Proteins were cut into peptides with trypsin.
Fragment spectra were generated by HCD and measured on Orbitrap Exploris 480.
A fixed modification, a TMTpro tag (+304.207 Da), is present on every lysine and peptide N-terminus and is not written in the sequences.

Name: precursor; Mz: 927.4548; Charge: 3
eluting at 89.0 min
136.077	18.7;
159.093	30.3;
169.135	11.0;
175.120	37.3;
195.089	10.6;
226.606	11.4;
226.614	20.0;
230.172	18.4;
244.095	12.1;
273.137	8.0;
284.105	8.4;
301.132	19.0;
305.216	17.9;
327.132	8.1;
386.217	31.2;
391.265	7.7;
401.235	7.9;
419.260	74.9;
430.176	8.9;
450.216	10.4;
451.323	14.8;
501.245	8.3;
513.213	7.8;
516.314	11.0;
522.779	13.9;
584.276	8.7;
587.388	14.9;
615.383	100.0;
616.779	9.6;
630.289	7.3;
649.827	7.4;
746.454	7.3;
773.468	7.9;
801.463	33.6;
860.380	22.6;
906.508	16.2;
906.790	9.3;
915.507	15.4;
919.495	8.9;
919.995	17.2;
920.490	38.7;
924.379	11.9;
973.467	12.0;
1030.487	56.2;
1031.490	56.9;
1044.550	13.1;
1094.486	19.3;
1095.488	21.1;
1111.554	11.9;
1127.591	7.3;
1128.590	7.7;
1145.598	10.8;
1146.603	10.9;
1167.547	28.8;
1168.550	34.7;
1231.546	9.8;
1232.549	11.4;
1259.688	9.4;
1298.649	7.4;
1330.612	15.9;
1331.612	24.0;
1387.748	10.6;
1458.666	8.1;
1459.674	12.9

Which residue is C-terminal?
The residue is arginine (R).

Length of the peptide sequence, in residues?
It contains 20 residues.

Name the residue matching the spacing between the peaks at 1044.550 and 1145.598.
The gap comes to 101.048. The residue that fits is threonine (T), residue mass 101.048.

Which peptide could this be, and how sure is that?
NPVWNETLQYHGITEEDM[Oxidation]QR 0.99

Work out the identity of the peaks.
136.077 (Imm-Y), 159.093 (Imm-W), 175.120 (y(1)), 195.089 (int. HG), 244.095 (int. NE), 273.137 (int. WN-CO), 301.132 (int. WN), 305.216 (whole tag), 386.217 (y(3)-CH4SO), 391.265 (a(1)), 419.260 (b(1)), 430.176 (int. WNE), 450.216 (y(3)), 501.245 (y(4)-CH4SO), 516.314 (b(2)), 587.388 (a(3)), 615.383 (b(3)), 630.289 (y(5)-CH4SO), 773.468 (a(4)), 801.463 (b(4)), 860.380 (y(7)-CH4SO), 915.507 (b(5)), 924.379 (y(7)), 973.467 (y(8)-CH4SO), 1030.487 (y(9)-CH4SO), 1031.490 (y(9)-CH4SO isotope), 1044.550 (b(6)), 1094.486 (y(9)), 1095.488 (y(9) isotope), 1127.591 (b(7)-H2O), 1128.590 (b(7)-H2O isotope), 1145.598 (b(7)), 1146.603 (b(7) isotope), 1167.547 (y(10)-CH4SO), 1168.550 (y(10)-CH4SO isotope), 1231.546 (y(10)), 1232.549 (y(10) isotope), 1330.612 (y(11)-CH4SO), 1331.612 (y(11)-CH4SO isotope), 1458.666 (y(12)-CH4SO), 1459.674 (y(12)-CH4SO isotope)

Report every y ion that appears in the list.
y1, y3, y7, y9 and y10.

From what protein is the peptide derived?
Rabphilin-3A (Rph3a, P47708), residues 443 to 462.

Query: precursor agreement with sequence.
Using the theoretical m/z of 927.4472, one obtains an error of +8.2 ppm.